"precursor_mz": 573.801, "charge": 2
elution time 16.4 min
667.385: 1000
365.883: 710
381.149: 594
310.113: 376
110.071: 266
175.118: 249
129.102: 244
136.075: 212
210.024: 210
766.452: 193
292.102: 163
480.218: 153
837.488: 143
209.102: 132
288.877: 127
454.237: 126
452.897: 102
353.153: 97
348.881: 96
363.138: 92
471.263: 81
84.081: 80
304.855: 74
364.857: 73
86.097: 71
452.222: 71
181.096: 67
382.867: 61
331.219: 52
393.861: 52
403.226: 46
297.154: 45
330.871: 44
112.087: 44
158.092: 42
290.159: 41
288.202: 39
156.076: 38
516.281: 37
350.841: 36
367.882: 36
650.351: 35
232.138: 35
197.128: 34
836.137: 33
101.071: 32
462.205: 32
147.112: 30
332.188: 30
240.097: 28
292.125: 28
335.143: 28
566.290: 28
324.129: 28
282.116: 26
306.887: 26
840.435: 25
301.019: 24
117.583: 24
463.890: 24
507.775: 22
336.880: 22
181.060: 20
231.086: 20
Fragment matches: y1 +R = 175.118, y4 +PAQ = 471.263, y6 +PV = 667.385, y7 +V = 766.452, y8 +A = 837.488, b3 +GDH = 310.113, b4 +A = 381.149, b5 +V = 480.218, y1-NH3 = 158.092, y4-NH3 = 454.237, b3-H2O = 292.102, b4-H2O = 363.138, b5-H2O = 462.205, a3 = 282.116, a4 = 353.153, a5 = 452.222, VP internal = 197.128, HA internal = 209.102, PAQ internal = 297.154, DHA internal = 324.129, immonium Q = 101.071, immonium H = 110.071, immonium R-NH3 = 112.087
Proposed sequence: GDHAVPVPAQR (almost certain)
Mods: none
Chemical formula: C49H79N17O15
Monoisotopic mass: 1145.5942 Da
Intensity explained: 57%
Cleavages seen: 5 of 10
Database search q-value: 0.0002
Protein match: Putative peptidase (tldD, A0A0K2GAC9)
Position in protein: 119-129
Measured neutral mass: 1145.587 Da

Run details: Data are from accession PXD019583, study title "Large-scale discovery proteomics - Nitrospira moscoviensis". The analysed material came from Nitrospira moscoviensis. Recorded for this sample: run type: fraction series; strain: M-1; genome: NZ_CP011801.1; material: cells; medium: NOB mineral salts medium with nitrite; setting: membrane bioreactor, steady state; extract: soluble protein fraction, high pH reversed-phase fractionated; fraction: high pH fraction 2. Enzyme used for proteolysis: trypsin. The instrument used was Q Exactive.